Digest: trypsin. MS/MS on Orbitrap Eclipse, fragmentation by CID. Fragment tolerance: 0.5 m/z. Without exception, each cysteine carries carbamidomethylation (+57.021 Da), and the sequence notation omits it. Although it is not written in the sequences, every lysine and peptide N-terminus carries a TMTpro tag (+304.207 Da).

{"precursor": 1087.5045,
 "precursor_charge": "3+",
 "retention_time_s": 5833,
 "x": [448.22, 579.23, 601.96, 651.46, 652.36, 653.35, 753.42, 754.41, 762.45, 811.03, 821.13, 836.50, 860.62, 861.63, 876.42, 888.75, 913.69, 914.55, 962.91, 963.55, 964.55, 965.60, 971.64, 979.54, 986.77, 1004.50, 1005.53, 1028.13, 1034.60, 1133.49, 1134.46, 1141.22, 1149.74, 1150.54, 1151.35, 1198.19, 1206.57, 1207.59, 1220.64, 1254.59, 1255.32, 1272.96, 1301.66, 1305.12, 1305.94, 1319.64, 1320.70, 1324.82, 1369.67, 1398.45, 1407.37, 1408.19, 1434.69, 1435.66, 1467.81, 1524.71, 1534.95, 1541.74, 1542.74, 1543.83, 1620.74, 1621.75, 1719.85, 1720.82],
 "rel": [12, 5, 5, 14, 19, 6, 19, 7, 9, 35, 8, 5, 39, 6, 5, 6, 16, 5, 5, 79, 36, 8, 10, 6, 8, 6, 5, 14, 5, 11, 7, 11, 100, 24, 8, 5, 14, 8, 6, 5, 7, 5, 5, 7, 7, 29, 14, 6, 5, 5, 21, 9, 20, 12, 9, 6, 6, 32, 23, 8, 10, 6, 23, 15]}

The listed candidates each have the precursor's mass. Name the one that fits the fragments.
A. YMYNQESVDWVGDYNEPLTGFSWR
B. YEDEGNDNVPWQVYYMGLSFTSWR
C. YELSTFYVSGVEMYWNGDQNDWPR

The answer is YMYNQESVDWVGDYNEPLTGFSWR, option A. Matches (b and y ions) = 19 for A, 1 for B and 0 for C.

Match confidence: confident
Interpreted peaks: 1149.74: b(16)(2+), 963.55: y(8), 860.62: b(11)(2+), 964.55: y(8) 13C, 811.03: b(10)(2+), 1541.74: y(13), 1319.64: b(8), 1719.85: b(11), 1542.74: y(13) 13C, 1407.37: b(21)(2+), 1434.69: b(9), 753.42: y(6), 652.36: y(5), 1720.82: b(11) 13C, 1320.70: b(8) 13C, 1206.57: y(10), 1028.13: b(14)(2+), 448.22: y(3), 1435.66: b(9) 13C, 1133.49: b(6), 971.64: y(16)(2+), 1620.74: b(10), 762.45: b(3), 821.13: y(14)(2+), 1207.59: y(10) 13C, 1305.12: b(19)(2+), 1134.46: b(6) 13C, 754.41: y(6) 13C, 1004.50: b(5), 1621.75: b(10) 13C, 1524.71: y(13)-17, 1534.95: b(23)-18(2+), 1220.64: b(7), 1324.82: b(20)-18(2+), 653.35: y(5) 13C, 876.42: b(4), 1005.53: b(5) 13C, 1301.66: b(8)-18, 1369.67: y(11), 1254.59: b(18)(2+), 1198.19: b(17)(2+)